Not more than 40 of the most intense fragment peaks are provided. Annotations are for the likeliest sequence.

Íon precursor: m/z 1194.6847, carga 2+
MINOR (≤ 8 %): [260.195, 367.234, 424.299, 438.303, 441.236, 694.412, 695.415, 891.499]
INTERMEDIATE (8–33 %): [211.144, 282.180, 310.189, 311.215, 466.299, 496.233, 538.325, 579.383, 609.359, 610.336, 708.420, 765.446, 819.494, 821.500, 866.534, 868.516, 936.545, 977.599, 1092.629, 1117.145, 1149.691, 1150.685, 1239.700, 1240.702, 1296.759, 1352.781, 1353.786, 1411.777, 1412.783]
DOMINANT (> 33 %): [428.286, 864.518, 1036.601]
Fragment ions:
y2	260.195
y4	428.286
y8	868.516
y10	1036.601
y11	1149.691
y12	1296.759
y13	1411.777
b4	367.234
b5	466.299
b6	579.383
b7	694.412
b8	765.446
b9	864.518
b10	977.599
b11	1092.629
b12	1239.700
b13	1352.781
internal PL	211.144
internal LPA	282.180
internal PTEI	441.236
internal PLVLD	538.325
internal PLVLDA	609.359
y11 iso1	1150.685
b12 iso1	1240.702
b13 iso1	1353.786
y13 iso1	1412.783
Peptide call: GVPLVLDAVIDFLPAPTEIPAIK - confident
Mods: none; Formula: C114H186N24O31; Share of listed intensity explained: 81%; Bond coverage: 13 of 22; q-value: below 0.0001; Protein: Elongation factor G 1 (fusA, Q88QN8); Residues: 274-296; Taxon: Pseudomonas putida; Precursor neutral mass: 2387.355 Da; Order not shown by the fragments: G1-L4, P14-A15, P16-I19, P20-A21, I22-K23

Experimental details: The sample was obtained from Pseudomonas putida KT2440. Cell pellet proteins extracted, quantified by BioRad DC assay, reduced, alkylated, trypsin digested; 20 ug peptides analysed on Agilent 1290 UHPLC coupled to 6550 iFunnel Q-TOF. Sample conditions: strain: KT2440; material: cell pellet; time: 10 hours. For digestion, trypsin was used. Data acquired on 6550 iFunnel Q-TOF LC/MS.